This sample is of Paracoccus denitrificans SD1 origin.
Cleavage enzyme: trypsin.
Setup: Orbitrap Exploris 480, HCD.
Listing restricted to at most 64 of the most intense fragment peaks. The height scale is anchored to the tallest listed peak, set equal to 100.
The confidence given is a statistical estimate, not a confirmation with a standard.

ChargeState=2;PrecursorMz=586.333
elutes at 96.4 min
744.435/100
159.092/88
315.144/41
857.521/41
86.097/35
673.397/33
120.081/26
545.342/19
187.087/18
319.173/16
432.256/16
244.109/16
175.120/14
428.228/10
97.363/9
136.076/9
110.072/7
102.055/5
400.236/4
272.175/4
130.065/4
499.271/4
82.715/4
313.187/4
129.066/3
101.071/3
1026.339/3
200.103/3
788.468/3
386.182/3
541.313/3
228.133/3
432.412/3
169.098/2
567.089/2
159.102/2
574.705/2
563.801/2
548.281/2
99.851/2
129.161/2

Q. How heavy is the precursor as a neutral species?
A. 1170.651 Da, which is the difference m/z − 1.00728 multiplied by 2.

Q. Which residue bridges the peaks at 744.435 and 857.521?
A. The gap is 113.086, which matches leucine or isoleucine (L/I), residue mass 113.084.

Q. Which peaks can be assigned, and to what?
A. 175.120 y1, 319.173 y3, 432.256 y4, 545.342 y5, 673.397 y6, 744.435 y7, 857.521 y8, 129.066 b2, 315.144 b3, 428.228 b4, 499.271 b5, 101.071 a2, 400.236 a4, 200.103 internal AQ, 244.109 internal GW, 313.187 internal LAQ, 86.097 imm. L/I, 159.092 imm. W

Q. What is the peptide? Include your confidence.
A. AGWLAQLLGSR
Estimated confidence: 0.99